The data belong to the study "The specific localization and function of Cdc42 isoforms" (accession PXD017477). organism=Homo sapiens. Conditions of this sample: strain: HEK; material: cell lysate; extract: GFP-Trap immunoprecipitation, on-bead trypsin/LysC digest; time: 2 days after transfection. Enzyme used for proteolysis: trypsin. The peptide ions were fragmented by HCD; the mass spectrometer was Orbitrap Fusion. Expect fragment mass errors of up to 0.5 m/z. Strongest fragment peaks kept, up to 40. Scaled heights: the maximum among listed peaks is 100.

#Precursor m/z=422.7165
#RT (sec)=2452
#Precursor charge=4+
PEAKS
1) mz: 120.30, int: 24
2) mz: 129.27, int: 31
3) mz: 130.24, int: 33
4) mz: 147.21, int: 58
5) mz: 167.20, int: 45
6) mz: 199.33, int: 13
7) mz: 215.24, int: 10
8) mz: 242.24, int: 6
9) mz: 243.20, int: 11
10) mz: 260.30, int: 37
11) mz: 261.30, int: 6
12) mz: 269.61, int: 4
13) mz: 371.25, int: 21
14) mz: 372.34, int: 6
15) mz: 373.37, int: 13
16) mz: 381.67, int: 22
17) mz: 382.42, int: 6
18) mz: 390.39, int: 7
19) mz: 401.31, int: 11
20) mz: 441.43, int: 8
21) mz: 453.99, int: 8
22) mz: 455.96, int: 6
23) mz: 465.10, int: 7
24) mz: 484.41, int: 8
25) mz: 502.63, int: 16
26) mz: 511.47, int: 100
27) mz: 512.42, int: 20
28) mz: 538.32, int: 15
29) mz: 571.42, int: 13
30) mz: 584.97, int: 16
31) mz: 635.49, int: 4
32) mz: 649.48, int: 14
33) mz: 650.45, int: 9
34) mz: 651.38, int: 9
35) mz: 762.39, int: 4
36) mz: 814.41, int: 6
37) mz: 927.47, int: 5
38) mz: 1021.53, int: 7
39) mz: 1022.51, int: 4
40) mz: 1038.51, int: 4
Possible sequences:
1. EMQLHREDFEIIK	confident, 99%
Mods: none
Molecular formula: C74H118N20O23S
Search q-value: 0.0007
Protein match: Serine/threonine-protein kinase MRCK beta (CDC42BPB, Q9Y5S2)
Location: 68-80
Taxon: Homo sapiens
Stretches of unproven order: E1-D8, F9-E10
Matched peaks: 147.21 y1; 260.30 y2; 373.37 y3; 649.48 y5; 129.27 y1-H2O; 242.24 y2-H2O; 484.41 y4-H2O; 371.25 b3-H2O; 453.99 b7-H2O²⁺; 1021.53 b8-H2O; 511.47 b8-H2O²⁺; 762.39 b12-H2O²⁺; 243.20 b2-H2O or y2-NH3; 584.97 b9-H2O²⁺ or y9-H2O²⁺; 120.30 Imm-F; 372.34 b3-H2O isotope